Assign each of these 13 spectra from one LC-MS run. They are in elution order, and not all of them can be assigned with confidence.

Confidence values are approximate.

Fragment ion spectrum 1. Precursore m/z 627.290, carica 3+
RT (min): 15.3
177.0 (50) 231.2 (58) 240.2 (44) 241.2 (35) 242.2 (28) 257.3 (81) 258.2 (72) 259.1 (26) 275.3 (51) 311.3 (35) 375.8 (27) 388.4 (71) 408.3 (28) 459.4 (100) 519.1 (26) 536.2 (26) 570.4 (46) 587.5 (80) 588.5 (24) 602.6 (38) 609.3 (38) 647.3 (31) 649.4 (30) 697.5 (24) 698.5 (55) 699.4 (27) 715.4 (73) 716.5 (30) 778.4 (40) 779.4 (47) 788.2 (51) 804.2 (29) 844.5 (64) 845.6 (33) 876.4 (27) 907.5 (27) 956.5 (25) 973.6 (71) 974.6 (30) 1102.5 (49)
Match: C(gsh)KQLEEEQQALQK (80%)
Fragment assignments: 257.3 [y2-H2O], 275.3 [y2], 388.4 [y3], 459.4 [y4], 519.1 [b6²⁺], 587.5 [y5], 588.5 [y5 M+1], 647.3 [b8²⁺ or b3-H2O], 715.4 [y6], 716.5 [y6 M+1], 778.4 [b4], 844.5 [y7], 845.6 [y7 M+1], 907.5 [b5], 956.5 [y8-NH3], 973.6 [y8], 974.6 [y8 M+1], 1102.5 [y9]

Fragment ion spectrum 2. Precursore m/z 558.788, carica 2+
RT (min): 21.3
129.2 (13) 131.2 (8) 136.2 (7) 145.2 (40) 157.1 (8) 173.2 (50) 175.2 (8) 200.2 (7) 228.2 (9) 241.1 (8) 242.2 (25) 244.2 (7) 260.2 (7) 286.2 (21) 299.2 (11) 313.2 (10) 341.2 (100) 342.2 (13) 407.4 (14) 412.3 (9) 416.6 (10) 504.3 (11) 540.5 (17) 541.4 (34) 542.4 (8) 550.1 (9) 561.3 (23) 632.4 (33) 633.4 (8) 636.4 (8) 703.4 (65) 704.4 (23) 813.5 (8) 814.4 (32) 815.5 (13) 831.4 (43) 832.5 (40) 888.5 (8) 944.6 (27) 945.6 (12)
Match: TAIQAAGYPD(-h2o)K (90%)
Fragment assignments: 129.2 [y1-H2O], 136.2 [imm(Y)], 145.2 [a2], 173.2 [b2], 244.2 [y2], 286.2 [b3], 341.2 [y3], 407.4 [y8-H2O²⁺], 416.6 [y8²⁺], 504.3 [y4], 550.1 [p-H2O²⁺], 561.3 [y5], 632.4 [y6], 633.4 [y6 M+1], 703.4 [y7], 704.4 [y7 M+1], 813.5 [y8-H2O], 814.4 [y8-NH3], 815.5 [y8-NH3 M+1], 831.4 [y8], 944.6 [y9], 945.6 [y9 M+1]

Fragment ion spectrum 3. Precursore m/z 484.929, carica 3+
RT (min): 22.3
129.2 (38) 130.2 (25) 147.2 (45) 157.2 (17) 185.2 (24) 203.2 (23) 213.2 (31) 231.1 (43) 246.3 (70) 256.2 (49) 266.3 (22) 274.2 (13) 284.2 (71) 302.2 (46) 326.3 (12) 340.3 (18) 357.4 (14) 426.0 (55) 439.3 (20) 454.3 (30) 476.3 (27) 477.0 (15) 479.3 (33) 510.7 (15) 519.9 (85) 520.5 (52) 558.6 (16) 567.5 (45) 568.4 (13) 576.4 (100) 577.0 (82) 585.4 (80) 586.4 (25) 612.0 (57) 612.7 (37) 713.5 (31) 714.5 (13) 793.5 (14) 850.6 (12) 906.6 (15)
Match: (fo)-DSALSTHKPIEVK (80%); else DS(fo)ALSTHKPIEVK (10%)
The fragments leave the site open.
Fragment assignments, assuming the first: 129.2 [y1-H2O], 147.2 [y1], 203.2 [a2], 231.1 [b2], 246.3 [y2], 274.2 [a3], 284.2 [b3-H2O or y7³⁺], 302.2 [b3 or b6²⁺], 357.4 [y6²⁺], 426.0 [y7²⁺], 476.3 [y8²⁺], 479.3 [p-H2O³⁺], 519.9 [y9²⁺], 576.4 [y10²⁺], 585.4 [y5], 586.4 [y5 M+1], 612.0 [y11²⁺], 713.5 [y6], 714.5 [y6 M+1], 850.6 [y7]

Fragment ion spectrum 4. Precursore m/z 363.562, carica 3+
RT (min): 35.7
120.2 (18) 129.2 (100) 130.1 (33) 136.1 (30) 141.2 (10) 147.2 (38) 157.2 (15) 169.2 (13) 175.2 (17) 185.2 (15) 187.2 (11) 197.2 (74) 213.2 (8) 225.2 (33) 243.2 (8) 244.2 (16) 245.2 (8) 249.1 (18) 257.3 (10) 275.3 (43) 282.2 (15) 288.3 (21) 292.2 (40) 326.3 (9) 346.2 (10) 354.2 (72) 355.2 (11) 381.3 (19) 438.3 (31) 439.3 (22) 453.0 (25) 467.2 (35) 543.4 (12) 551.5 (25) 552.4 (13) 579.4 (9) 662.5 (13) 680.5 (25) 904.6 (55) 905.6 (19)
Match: VLT(-h2o)LELYKK (75%); else VLTLE(-h2o)LYKK (15%)
The fragments leave the site open.
Fragment assignments, assuming the first: 129.2 [y1-H2O], 136.1 [imm(Y)], 147.2 [y1], 185.2 [a2], 213.2 [b2], 257.3 [y2-H2O], 275.3 [y2], 326.3 [b6²⁺], 438.3 [y3], 551.5 [y4], 662.5 [y5-H2O], 680.5 [y5]

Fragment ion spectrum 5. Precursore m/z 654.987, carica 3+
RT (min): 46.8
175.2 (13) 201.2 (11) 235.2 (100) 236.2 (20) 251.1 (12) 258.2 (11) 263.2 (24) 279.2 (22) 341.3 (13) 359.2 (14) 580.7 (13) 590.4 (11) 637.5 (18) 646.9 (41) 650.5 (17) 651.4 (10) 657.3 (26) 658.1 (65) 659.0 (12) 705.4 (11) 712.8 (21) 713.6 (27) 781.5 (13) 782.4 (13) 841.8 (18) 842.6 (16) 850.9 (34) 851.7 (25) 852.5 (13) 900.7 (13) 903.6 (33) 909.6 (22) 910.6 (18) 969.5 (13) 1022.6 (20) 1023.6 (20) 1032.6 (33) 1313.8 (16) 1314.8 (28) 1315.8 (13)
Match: YVEEQPGHLQ(deam)MGFASIR (70%); else YVEEQ(deam)PGHLQMGFASIR (10%); else YVEEQPGHLQMGFASIR selected as M+1 (10%)
Fragment assignments, assuming the first: 175.2 [y1], 235.2 [a2], 263.2 [b2], 650.5 [y6], 657.3 [b11²⁺], 658.1 [y12²⁺], 781.5 [y7], 850.9 [y15²⁺], 900.7 [y16²⁺], 1023.6 [y9], 1313.8 [b11], 1314.8 [y12], 1315.8 [y12 M+1]

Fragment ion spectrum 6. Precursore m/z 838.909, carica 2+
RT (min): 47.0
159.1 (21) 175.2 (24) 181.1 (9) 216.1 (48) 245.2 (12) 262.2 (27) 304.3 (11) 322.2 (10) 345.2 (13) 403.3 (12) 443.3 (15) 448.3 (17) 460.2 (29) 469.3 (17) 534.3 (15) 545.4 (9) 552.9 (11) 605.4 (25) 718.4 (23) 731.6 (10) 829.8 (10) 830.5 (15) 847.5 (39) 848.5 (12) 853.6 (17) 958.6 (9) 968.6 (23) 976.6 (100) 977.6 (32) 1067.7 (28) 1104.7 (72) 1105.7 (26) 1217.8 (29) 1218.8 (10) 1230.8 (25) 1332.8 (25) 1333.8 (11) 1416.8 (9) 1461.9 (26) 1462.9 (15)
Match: SQEDLKEQ(deam)LAMVER (99%)
Fragment assignments: 175.2 [y1], 216.1 [b2], 304.3 [y2], 345.2 [b3], 403.3 [y3], 443.3 [b4-NH3], 460.2 [b4], 534.3 [y4], 545.4 [a5], 552.9 [y9²⁺], 605.4 [y5], 718.4 [y6], 731.6 [y12²⁺], 847.5 [y7], 848.5 [y7 M+1], 958.6 [y8-H2O], 976.6 [y8], 977.6 [y8 M+1], 1104.7 [y9], 1105.7 [y9 M+1], 1217.8 [y10], 1218.8 [y10 M+1], 1332.8 [y11], 1333.8 [y11 M+1], 1461.9 [y12], 1462.9 [y12 M+1]

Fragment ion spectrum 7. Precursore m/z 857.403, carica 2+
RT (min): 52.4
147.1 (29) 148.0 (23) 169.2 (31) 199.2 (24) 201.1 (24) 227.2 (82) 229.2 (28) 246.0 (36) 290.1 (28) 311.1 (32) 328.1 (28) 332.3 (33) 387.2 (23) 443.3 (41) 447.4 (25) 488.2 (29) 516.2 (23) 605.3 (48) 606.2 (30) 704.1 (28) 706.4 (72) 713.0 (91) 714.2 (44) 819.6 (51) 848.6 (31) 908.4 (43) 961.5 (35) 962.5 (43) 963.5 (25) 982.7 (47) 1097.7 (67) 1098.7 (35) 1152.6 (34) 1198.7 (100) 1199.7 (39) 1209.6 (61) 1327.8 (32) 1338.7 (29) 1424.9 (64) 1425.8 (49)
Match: (fo)-FNPETDYLTGTDGKK (85%)
Fragment assignments: 147.1 [y1], 290.1 [b2], 332.3 [y3], 387.2 [b3], 447.4 [y4], 488.2 [a4], 516.2 [b4], 605.3 [y6], 704.1 [y13-H2O²⁺], 706.4 [y7], 713.0 [y13²⁺], 819.6 [y8], 848.6 [p-H2O²⁺], 982.7 [y9], 1097.7 [y10], 1098.7 [y10 M+1], 1198.7 [y11], 1199.7 [y11 M+1], 1327.8 [y12], 1424.9 [y13], 1425.8 [y13 M+1]

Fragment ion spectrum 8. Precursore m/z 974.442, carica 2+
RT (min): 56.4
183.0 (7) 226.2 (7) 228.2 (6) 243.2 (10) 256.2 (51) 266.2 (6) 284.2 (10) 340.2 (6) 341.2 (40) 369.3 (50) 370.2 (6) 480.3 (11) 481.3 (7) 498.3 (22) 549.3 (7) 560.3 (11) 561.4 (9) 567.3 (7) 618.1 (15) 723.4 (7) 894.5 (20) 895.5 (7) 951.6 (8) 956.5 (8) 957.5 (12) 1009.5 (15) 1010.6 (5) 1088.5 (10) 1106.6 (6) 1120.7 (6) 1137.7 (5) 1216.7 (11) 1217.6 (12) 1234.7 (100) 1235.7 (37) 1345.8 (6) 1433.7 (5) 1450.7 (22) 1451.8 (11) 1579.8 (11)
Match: (fo)-INLESEPQDGNYFEHK (85%)
Fragment assignments: 228.2 [a2], 256.2 [b2], 266.2 [y2-H2O], 284.2 [y2], 341.2 [a3], 369.3 [b3], 370.2 [b3 M+1], 480.3 [b4-H2O], 498.3 [b4], 560.3 [y4], 567.3 [b5-H2O], 618.1 [y10²⁺], 723.4 [y5], 894.5 [y7], 895.5 [y7 M+1], 1009.5 [y8], 1010.6 [y8 M+1], 1120.7 [y9-NH3], 1137.7 [y9], 1216.7 [y10-H2O], 1217.6 [y10-NH3], 1234.7 [y10], 1235.7 [y10 M+1], 1345.8 [y11-H2O], 1433.7 [y12-NH3], 1450.7 [y12], 1451.8 [y12 M+1], 1579.8 [y13]

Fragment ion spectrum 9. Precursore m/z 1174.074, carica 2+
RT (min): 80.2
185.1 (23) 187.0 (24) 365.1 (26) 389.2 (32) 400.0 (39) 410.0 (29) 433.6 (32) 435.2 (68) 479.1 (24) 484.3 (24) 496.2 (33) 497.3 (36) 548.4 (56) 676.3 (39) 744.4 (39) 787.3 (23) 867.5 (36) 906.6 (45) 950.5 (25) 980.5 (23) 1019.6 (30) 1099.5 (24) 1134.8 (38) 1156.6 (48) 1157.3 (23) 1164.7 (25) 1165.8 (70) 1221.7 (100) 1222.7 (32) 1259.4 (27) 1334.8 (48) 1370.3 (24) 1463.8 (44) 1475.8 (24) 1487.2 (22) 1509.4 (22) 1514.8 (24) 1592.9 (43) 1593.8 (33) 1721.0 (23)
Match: ENK(fo)NLQEEISDLTEQLGSSGK (85%)
Fragment assignments: 435.2 [y5], 496.2 [b4-H2O], 497.3 [b4-NH3], 548.4 [y6], 676.3 [y7], 867.5 [b7-NH3], 906.6 [y9], 1019.6 [y10], 1134.8 [y11], 1221.7 [y12], 1222.7 [y12 M+1], 1334.8 [y13], 1463.8 [y14], 1514.8 [a13], 1592.9 [y15], 1593.8 [y15 M+1], 1721.0 [y16]

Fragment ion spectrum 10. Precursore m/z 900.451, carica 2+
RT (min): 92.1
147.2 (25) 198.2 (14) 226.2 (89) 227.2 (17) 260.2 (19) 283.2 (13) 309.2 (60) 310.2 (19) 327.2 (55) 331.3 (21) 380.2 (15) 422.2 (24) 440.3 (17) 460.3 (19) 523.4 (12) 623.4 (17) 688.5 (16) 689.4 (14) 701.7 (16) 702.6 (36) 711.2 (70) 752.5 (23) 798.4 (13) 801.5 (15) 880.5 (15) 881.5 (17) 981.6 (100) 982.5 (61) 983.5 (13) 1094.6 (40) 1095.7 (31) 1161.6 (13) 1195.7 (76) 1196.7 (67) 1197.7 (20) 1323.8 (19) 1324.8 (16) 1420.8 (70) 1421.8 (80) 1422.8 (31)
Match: (fo)-GFFPQTITQEYEAIK (30%)
Fragment assignments: 147.2 [y1], 260.2 [y2], 331.3 [y3], 380.2 [b3], 460.3 [y4], 623.4 [y5], 688.5 [b6-H2O], 711.2 [y12²⁺], 752.5 [y6], 801.5 [b7-H2O], 880.5 [y7], 981.6 [y8], 982.5 [y8 M+1], 1094.6 [y9], 1095.7 [y9 M+1], 1195.7 [y10], 1196.7 [y10 M+1], 1323.8 [y11], 1324.8 [y11 M+1], 1420.8 [y12]

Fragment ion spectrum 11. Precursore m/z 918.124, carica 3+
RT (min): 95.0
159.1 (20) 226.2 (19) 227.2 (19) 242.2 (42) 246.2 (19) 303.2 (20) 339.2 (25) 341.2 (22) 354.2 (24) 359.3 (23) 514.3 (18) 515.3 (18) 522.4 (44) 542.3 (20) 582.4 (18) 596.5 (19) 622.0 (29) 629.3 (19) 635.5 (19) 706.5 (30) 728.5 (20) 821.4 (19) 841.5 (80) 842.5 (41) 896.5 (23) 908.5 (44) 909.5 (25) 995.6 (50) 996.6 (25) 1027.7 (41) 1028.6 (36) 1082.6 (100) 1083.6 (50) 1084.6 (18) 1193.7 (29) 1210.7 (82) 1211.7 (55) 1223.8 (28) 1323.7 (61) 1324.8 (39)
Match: VSPETVDSVIMGN(deam)VLQSSSDAIYLAR (25%); else VSPETVDSVIMGNVLQ(deam)SSSDAIYLAR (15%)
The fragments leave the site open.
Fragment assignments, assuming the first: 246.2 [y2], 359.3 [y3], 514.3 [b5], 522.4 [y4], 635.5 [y5], 706.5 [y6], 728.5 [b7], 821.4 [y7], 896.5 [b9-H2O], 908.5 [y8], 909.5 [y8 M+1], 995.6 [y9], 996.6 [y9 M+1], 1027.7 [b10], 1082.6 [y10], 1083.6 [y10 M+1], 1193.7 [y11-NH3], 1210.7 [y11], 1211.7 [y11 M+1], 1323.7 [y12], 1324.8 [y12 M+1]

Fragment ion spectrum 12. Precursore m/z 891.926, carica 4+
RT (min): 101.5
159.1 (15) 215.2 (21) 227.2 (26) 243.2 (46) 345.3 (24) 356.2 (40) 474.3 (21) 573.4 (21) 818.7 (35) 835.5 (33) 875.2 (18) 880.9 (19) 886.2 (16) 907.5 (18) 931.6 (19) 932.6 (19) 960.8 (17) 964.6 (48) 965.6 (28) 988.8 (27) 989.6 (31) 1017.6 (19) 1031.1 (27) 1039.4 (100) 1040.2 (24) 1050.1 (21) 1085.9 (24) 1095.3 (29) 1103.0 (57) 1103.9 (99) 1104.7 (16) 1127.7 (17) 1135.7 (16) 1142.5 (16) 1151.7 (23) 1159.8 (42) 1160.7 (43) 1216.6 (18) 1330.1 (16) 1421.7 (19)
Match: IEFEQFLPMMQAISNNKDQATYEDFVEGLR selected as M+1 (55%); else IEFEQFLPMMQ(deam)AISNNKDQATYEDFVEGLR (5%); else IEFEQFLPMMQAISNNKDQ(deam)ATYEDFVEGLR (5%); else IEFEQFLPMMQAISNN(deam)KDQATYEDFVEGLR (5%)
Fragment assignments, assuming the first: 215.2 [a2], 243.2 [b2], 345.3 [y3], 474.3 [y4], 573.4 [y5], 835.5 [y7], 907.5 [b7], 964.6 [y8], 965.6 [y8 M+1], 1050.1 [y18²⁺], 1085.9 [y19²⁺], 1127.7 [y9], 1135.7 [b9], 1159.8 [b20-H2O²⁺]

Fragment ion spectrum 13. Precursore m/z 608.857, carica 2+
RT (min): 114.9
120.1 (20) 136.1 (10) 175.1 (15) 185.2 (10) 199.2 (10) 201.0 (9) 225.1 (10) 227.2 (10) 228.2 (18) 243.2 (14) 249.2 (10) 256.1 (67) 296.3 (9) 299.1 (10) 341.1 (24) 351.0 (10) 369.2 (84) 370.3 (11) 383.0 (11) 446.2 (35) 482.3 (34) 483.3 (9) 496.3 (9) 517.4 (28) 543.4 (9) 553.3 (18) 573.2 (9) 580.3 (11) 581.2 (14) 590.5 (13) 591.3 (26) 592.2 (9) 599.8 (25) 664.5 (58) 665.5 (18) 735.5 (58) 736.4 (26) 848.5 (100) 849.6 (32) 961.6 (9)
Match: (fo)-NIILAFAGTLR (90%)
Fragment assignments: 120.1 [imm(F)], 175.1 [y1], 228.2 [a2], 256.1 [b2], 341.1 [a3], 369.2 [b3], 370.3 [b3 M+1], 446.2 [y4], 482.3 [b4], 483.3 [b4 M+1], 517.4 [y5], 553.3 [b5], 599.8 [p-H2O²⁺], 664.5 [y6], 665.5 [y6 M+1], 735.5 [y7], 736.4 [y7 M+1], 848.5 [y8], 849.6 [y8 M+1], 961.6 [y9]

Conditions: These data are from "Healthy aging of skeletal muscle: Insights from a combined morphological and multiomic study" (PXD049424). Origin (species): Homo sapiens. Conditions of this sample: material: skeletal muscle biopsy; clinical group: healthy (no neuromuscular disorder); extract: whole tissue protein lysate, tryptic digest. Digest: trypsin. Acquisition details: instrument Orbitrap Fusion Lumos, fragmentation HCD. Fragment m/z values are accurate only to about 0.5.